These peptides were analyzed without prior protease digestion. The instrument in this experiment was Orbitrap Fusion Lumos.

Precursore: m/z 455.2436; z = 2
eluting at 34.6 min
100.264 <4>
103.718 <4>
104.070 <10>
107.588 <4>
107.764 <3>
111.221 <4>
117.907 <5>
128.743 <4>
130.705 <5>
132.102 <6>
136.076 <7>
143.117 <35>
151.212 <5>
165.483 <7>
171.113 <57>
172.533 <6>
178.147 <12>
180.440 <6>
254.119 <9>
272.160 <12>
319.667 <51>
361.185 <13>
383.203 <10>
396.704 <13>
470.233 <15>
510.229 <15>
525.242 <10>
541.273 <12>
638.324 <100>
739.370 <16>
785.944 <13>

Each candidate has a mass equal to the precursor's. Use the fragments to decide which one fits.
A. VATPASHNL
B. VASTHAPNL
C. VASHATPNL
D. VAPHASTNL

(A)
b and y ions matched: 9 for A, 3 for B, 3 for C and 3 for D.

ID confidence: confident, 99%
Assigned peaks: 132.10 y_1; 143.12 a_2; 171.11 b_2; 272.16 b_3; 319.67 y_6 2+; 361.19 y_7-H2O 2+; 383.20 y_3; 396.70 y_8-H2O 2+; 470.23 y_4; 541.27 y_5; 638.32 y_6; 739.37 y_7